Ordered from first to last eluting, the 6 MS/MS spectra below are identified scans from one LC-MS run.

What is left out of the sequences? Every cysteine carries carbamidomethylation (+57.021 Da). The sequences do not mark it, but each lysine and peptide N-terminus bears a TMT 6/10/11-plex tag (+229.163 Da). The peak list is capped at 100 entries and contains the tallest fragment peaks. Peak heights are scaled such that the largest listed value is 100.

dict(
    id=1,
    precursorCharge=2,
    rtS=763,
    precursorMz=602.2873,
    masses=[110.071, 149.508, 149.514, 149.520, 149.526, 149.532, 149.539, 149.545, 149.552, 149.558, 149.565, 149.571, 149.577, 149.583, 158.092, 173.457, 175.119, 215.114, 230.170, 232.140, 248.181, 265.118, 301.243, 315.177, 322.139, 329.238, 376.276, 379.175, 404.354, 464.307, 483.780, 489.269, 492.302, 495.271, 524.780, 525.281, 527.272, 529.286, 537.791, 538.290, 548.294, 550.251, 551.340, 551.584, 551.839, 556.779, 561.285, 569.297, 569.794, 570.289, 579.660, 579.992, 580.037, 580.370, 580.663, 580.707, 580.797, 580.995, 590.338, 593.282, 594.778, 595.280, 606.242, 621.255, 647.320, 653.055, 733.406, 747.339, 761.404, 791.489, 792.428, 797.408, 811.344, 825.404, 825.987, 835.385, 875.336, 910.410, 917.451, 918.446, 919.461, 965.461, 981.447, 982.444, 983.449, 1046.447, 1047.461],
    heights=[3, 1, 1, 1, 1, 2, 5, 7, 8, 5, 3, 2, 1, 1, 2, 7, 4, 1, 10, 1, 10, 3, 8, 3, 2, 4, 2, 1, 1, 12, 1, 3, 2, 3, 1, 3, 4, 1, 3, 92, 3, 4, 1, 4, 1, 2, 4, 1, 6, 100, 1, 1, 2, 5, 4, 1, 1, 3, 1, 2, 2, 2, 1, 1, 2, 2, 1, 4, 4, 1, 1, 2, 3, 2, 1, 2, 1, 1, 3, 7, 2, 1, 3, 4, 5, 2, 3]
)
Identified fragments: 175.12 = y1, 232.14 = y2, 379.18 = y3, 875.34 = y7, 329.24 = b1, 492.30 = b2, 825.40 = b5, 158.09 = y1-NH3, 215.11 = y2-NH3, 315.18 = y3-CH4SO, 811.34 = y7-CH4SO, 761.40 = b5-CH4SO, 965.46 = b7-CH4SO, 301.24 = a1, 464.31 = a2, 797.41 = a5, 570.29 = parent-CH4SO 2+, 593.28 = parent-H2O 2+, 230.17 = cleaved tag
Sequences that fit:
1) VYM[Oxidation]GEM[Oxidation]GR (confidence 90%)
Calculated monoisotopic mass: 1202.5627 Da
Precursor mass error: -2.2 ppm
Bonds covered: 5 of 7
From protein: NADPH--cytochrome P450 reductase (POR, P16435)
Order taken from the database: M3-E5

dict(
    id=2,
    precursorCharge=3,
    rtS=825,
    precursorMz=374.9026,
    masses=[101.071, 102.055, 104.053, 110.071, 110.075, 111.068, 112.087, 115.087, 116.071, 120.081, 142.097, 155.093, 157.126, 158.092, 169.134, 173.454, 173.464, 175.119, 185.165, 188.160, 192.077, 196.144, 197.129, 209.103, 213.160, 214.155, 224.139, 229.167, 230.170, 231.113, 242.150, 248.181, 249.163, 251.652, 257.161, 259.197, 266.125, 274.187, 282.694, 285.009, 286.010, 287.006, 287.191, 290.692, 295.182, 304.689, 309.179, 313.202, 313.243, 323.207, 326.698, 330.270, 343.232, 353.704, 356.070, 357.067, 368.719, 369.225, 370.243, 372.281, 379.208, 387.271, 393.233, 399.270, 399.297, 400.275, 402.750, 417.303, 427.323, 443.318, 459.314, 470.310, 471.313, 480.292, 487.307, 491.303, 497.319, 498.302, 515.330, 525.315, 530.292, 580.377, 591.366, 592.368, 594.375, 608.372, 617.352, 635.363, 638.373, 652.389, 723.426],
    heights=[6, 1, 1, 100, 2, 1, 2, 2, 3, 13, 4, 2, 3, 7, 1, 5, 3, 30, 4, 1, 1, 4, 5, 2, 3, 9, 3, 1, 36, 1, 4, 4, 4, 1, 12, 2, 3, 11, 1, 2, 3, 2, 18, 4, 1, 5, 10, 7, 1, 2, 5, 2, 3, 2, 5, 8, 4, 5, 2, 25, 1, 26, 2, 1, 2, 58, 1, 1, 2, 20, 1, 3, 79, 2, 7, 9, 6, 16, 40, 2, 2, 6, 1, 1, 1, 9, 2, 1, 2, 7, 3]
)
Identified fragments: 175.12 = y1, 274.19 = y2, 387.27 = y3, 515.33 = y4, 652.39 = y5, 326.70 = y5 2+, 723.43 = y6, 287.19 = b1, 400.28 = b2, 471.31 = b3, 608.37 = b4, 304.69 = b4 2+, 368.72 = b5 2+, 158.09 = y1-NH3, 257.16 = y2-NH3, 370.24 = y3-NH3, 497.32 = y4-H2O, 498.30 = y4-NH3, 635.36 = y5-NH3, 353.70 = y6-NH3 2+, 259.20 = a1, 372.28 = a2, 443.32 = a3, 580.38 = a4, 369.23 = parent-NH3 3+, 185.17 = internal IV-CO, 209.10 = internal AH, 213.16 = internal IV, 214.16 = internal QI-CO, 242.15 = internal QI, 266.13 = internal HQ, 379.21 = internal HQI, 101.07 = immonium Q, 110.07 = immonium H, 112.09 = immonium R-NH3, 230.17 = cleaved tag
Sequences that fit:
1) GLAHQIVR (confidence 99%)
Calculated monoisotopic mass: 1121.6872 Da
Precursor mass error: -1.1 ppm
Bonds covered: 7 of 7
From protein: Putative uncharacterized protein C19orf81 (C19orf81, C9J6K1)
Order taken from the database: none

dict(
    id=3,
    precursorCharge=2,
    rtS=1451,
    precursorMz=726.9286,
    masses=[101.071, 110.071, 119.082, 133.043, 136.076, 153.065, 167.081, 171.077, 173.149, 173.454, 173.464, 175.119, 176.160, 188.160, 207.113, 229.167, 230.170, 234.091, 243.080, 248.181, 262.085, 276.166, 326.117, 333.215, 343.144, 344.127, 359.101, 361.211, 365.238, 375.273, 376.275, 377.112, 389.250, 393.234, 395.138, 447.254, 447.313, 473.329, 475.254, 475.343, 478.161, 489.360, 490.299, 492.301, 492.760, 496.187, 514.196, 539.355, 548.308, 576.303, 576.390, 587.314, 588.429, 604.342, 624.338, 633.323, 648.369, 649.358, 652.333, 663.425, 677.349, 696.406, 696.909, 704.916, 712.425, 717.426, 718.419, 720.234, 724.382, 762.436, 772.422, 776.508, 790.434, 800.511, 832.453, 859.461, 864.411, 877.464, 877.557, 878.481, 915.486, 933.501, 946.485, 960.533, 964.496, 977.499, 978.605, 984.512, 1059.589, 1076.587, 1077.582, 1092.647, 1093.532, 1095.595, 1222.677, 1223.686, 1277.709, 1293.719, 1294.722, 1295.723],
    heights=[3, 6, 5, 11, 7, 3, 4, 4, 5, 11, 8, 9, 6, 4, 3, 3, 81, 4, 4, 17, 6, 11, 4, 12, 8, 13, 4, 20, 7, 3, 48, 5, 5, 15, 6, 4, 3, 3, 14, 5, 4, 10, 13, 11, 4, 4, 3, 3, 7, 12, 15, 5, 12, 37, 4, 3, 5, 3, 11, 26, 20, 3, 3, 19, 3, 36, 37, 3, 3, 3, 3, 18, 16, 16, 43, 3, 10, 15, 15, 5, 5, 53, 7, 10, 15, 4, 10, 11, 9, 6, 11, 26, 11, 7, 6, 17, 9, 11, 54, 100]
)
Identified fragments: 376.28 = y1, 489.36 = y2, 576.39 = y3, 663.43 = y4, 776.51 = y5, 877.56 = y6, 978.61 = y7, 1092.65 = y8, 361.21 = b1, 475.25 = b2, 576.30 = b3, 677.35 = b4, 790.43 = b5, 877.46 = b6, 964.50 = b7, 1077.58 = b8, 772.42 = b5-H2O, 859.46 = b6-H2O, 946.49 = b7-H2O, 333.22 = a1, 548.31 = a3, 649.36 = a4, 762.44 = a5, 718.42 = parent-NH3 2+, 230.17 = cleaved tag
Sequences that fit:
1) MNTTLSSLK (confidence 99%)
Calculated monoisotopic mass: 1451.8423 Da
Precursor mass error: +0.2 ppm
Bonds covered: 8 of 8
From protein: Cytosolic phospholipase A2 (PLA2G4A, P47712)
Order taken from the database: none

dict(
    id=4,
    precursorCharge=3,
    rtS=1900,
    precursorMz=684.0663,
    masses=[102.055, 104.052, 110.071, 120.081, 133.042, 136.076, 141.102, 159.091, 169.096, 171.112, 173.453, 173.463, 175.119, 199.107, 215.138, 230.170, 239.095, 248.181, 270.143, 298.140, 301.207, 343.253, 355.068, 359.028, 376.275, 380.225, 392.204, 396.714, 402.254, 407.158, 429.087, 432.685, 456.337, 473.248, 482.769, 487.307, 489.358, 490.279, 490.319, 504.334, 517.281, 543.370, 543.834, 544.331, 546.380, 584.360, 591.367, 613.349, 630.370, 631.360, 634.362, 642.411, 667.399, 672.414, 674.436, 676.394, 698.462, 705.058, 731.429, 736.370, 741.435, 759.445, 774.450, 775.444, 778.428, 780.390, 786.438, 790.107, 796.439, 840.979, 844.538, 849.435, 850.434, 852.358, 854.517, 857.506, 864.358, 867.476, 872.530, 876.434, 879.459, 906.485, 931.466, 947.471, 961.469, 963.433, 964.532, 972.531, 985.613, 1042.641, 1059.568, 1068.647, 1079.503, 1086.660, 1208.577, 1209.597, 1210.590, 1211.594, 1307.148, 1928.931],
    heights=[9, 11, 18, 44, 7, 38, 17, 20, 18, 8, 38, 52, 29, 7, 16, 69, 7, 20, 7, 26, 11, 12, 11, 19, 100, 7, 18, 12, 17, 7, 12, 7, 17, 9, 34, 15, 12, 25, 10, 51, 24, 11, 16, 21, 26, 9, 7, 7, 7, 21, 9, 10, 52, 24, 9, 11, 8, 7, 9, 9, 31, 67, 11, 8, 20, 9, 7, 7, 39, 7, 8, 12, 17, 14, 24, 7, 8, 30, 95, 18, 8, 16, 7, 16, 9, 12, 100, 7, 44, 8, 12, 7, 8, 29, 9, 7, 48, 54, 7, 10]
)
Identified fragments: 376.28 = y1, 504.33 = y2, 667.40 = y3, 796.44 = y4, 867.48 = y5, 964.53 = y6, 482.77 = y6 2+, 343.25 = b1, 456.34 = b2, 543.37 = b3, 672.41 = b4, 759.45 = b5, 872.53 = b6, 985.61 = b7, 1086.66 = b8, 487.31 = y2-NH3, 778.43 = y4-H2O, 741.44 = b5-H2O, 854.52 = b6-H2O, 1068.65 = b8-H2O, 844.54 = a6, 141.10 = internal PA-CO, 169.10 = internal PA, 171.11 = internal TP-CO, 199.11 = internal TP, 215.14 = internal LT, 270.14 = internal TPA, 298.14 = internal PAE, 102.06 = immonium E, 136.08 = immonium Y, 230.17 = cleaved tag
Sequences that fit:
1) ILSESLLTPAEYQK (confidence 99%)
Calculated monoisotopic mass: 2049.1764 Da
Precursor mass error: +0.3 ppm
Bonds covered: 13 of 13
From protein: Protein GREB1 (GREB1, Q4ZG55)
Order taken from the database: none

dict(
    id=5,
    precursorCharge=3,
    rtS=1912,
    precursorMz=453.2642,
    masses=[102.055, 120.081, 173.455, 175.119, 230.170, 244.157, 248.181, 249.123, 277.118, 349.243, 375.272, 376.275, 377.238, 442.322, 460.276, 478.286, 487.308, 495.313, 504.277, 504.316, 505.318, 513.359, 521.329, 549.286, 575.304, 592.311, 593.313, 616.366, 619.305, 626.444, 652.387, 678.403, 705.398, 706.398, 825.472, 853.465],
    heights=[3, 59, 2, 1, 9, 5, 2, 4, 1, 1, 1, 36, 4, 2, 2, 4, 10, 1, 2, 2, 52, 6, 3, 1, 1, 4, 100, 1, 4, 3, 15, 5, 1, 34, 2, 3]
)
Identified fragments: 376.28 = y1, 505.32 = y2, 652.39 = y3, 377.24 = b1, 478.29 = b2, 593.31 = b3, 706.40 = b4, 853.47 = b5, 487.31 = y2-H2O, 244.16 = y2-H2O 2+, 460.28 = b2-H2O, 575.30 = b3-H2O, 349.24 = a1, 678.40 = a4, 825.47 = a5, 249.12 = internal FE-CO, 277.12 = internal FE, 102.06 = immonium E, 120.08 = immonium F, 230.17 = cleaved tag
Sequences that fit:
1) FTDLFEK (confidence 99%)
Calculated monoisotopic mass: 1356.7695 Da
Precursor mass error: +0.9 ppm
Bonds covered: 6 of 6
Order taken from the database: none

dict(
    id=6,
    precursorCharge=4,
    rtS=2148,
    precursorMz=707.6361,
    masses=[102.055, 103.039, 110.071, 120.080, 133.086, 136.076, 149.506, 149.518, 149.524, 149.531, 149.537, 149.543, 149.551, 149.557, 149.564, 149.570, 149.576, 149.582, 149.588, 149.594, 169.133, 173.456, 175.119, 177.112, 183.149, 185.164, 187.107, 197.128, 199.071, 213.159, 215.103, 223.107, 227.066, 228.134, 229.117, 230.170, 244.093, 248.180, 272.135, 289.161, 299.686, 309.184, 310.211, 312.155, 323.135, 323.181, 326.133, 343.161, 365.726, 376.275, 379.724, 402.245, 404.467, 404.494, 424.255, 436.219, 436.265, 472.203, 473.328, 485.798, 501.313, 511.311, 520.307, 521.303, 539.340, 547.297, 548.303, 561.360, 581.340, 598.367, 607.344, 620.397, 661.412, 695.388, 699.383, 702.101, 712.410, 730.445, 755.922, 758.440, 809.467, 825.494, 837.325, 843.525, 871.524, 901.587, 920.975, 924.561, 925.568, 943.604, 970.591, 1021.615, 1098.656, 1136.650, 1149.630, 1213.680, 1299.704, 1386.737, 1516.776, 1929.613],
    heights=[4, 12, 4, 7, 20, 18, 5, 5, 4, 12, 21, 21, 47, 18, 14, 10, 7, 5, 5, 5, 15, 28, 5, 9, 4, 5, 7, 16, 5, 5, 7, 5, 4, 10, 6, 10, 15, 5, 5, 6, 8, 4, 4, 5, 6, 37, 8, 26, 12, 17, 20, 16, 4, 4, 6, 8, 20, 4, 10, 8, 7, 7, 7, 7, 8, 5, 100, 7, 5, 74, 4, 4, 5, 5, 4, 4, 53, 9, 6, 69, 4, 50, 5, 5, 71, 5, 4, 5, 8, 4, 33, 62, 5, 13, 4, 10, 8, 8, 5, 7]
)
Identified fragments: 175.12 = y1, 289.16 = y2, 402.25 = y3, 501.31 = y4, 598.37 = y5, 299.69 = y5 2+, 712.41 = y6, 825.49 = y7, 924.56 = y8, 1021.62 = y9, 511.31 = y9 2+, 1136.65 = y10, 1299.70 = y11, 1386.74 = y12, 548.30 = b3, 758.44 = b5, 871.52 = b6, 970.59 = b7, 1098.66 = b8, 1213.68 = b9, 272.14 = y2-NH3, 581.34 = y5-NH3, 695.39 = y6-NH3, 520.31 = a3, 730.45 = a5, 843.53 = a6, 169.13 = internal PV-CO, 185.16 = internal LV-CO, 187.11 = internal DV-CO, 197.13 = internal PV, 213.16 = internal LV, 215.10 = internal DV, 228.13 = internal VQ, 229.12 = internal VE, 244.09 = internal QD, 310.21 = internal PVL, 312.16 = internal DPV, 343.16 = internal VQD, 424.26 = internal PVLN, 472.20 = internal QDVE, 102.06 = immonium E, 120.08 = immonium F, 136.08 = immonium Y, 230.17 = cleaved tag
Sequences that fit:
1) FGNPLLVQDVESYDPVLNPVLNR (confidence 99%)
Calculated monoisotopic mass: 2826.5119 Da
Precursor mass error: +1.2 ppm
Bonds covered: 18 of 22
From protein: Cytoplasmic dynein 1 heavy chain 1 (DYNC1H1, Q14204)
Order taken from the database: F1-N3, P4-L5, V10-E11

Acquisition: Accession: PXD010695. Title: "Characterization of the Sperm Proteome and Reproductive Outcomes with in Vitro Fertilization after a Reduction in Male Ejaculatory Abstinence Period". Organism(s): Homo sapiens. Enzyme: trypsin. The measurements used Orbitrap Fusion as the mass spectrometer and HCD for fragmentation.